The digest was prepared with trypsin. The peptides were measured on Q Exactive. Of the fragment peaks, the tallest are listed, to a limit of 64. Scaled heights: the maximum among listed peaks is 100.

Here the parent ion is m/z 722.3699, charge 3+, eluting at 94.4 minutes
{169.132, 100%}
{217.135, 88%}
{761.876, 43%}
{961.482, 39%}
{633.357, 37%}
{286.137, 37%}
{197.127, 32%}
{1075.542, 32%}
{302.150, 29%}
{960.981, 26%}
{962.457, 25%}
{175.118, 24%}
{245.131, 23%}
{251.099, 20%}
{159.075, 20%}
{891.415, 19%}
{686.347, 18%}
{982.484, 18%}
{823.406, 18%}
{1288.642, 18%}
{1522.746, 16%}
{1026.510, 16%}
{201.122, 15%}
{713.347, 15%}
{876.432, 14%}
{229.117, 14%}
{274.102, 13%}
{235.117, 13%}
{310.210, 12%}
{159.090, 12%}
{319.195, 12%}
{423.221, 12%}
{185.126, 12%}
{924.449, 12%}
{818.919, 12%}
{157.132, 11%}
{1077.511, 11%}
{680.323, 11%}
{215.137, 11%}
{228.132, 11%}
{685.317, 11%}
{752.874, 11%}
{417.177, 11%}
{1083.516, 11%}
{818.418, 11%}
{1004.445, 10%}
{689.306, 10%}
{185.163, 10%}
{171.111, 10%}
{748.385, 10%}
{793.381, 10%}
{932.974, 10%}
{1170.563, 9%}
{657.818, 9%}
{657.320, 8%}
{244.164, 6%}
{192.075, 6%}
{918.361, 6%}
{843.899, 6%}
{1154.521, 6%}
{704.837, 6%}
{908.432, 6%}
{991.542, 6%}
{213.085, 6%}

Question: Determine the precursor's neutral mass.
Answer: 2164.088 Da = 3 × (m/z − 1.00728).

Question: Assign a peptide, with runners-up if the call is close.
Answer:
* IMGLDLPHGGHLTHGFYTAK: almost certain, 99%

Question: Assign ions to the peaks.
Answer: y3 319.20 | y6 686.35 | y7 823.41 | y8 924.45 | y12 1288.64 | y13++ 713.35 | y14 1522.75 | y14++ 761.88 | y15++ 818.42 | y18++ 960.98 | y19++ 1026.51 | b2 245.13 | b3 302.15 | y2-NH3 201.12 | y13-NH3++ 704.84 | y14-H2O++ 752.87 | a2 217.14 | int(GLD) 286.14 | int(MGLD) 417.18 | y15++ isotope 818.92 | y18++ isotope 961.48

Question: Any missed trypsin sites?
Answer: Missed sites: 0.

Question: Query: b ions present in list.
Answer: b2 and b3.

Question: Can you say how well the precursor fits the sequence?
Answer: Error in ppm: -0.4 (calculated m/z 722.3702).